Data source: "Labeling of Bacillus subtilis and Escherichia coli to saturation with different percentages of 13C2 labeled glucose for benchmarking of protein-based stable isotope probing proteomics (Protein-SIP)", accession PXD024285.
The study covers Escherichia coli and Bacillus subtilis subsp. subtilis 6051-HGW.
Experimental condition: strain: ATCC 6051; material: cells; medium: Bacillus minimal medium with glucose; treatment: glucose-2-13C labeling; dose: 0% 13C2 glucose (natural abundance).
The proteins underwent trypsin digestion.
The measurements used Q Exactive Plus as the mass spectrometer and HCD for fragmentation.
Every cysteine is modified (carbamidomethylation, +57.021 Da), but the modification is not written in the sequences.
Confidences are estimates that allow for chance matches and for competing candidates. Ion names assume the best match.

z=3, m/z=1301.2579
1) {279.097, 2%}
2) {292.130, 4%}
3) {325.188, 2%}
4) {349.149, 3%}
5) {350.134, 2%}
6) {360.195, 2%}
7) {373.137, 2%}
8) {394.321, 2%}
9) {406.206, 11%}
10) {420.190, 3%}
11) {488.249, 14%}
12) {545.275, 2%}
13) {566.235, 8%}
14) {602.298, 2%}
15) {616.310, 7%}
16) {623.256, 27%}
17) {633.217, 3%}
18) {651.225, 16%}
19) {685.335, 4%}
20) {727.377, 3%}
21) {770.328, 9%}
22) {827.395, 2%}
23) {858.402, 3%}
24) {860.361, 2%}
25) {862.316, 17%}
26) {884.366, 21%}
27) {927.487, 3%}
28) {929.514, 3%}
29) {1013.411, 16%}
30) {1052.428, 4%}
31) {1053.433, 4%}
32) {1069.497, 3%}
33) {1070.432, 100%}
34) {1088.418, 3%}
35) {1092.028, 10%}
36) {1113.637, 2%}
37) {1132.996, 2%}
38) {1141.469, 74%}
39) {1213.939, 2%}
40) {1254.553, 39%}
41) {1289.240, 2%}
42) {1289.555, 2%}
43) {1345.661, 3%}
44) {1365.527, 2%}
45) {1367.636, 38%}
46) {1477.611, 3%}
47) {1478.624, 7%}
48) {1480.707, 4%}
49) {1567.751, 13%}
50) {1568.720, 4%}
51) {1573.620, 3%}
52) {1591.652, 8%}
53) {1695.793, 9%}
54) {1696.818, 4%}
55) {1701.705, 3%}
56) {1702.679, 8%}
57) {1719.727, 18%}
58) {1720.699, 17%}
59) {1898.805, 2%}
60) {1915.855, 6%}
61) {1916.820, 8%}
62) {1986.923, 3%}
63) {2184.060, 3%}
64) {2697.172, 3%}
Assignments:
1070.432,y(10)
1141.469,y(11)
1254.553,y(12)
1367.636,y(13)
623.256,y(6)
884.366,y(8)
1719.727,b(15)
862.316,b(8)
1013.411,y(9)
651.225,b(6)
488.249,internal QPVY
1567.751,y(15)
406.206,y(4)
1092.028,y(21)^2
770.328,y(7)
1702.679,b(15)-NH3
566.235,y(5)
1591.652,b(14)
616.310,internal PVYQGA
1053.433,y(10)-H2O+i
292.130,internal YQ
1052.428,y(10)-H2O
1477.611,b(13)
1088.418,b(10)
633.217,b(6)-H2O
349.149,internal YQG
1701.705,b(15)-H2O
1986.923,y(19)
420.190,internal YQGA
545.275,internal PVYQG
325.188,internal QPV
1898.805,b(17)-NH3
350.134,b(3)
373.137,internal AN[Deamidated]GE
279.097,b(2)
Rank 1: YDAN[Deamidated]GEPNPEFELNQPVYQGASILIAGENFGCGSSR
Est. probability: 95%
Next best: n/a
Explained intensity: 82%; Bonds covered: 20 of 35; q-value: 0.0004; Taxon: Bacillus subtilis; Order taken from the database: Y1-D2, N4-E6, P7-N8, P9-E10, F11-L13, P16-V17, Y18-A21, S22-I23, G33-R36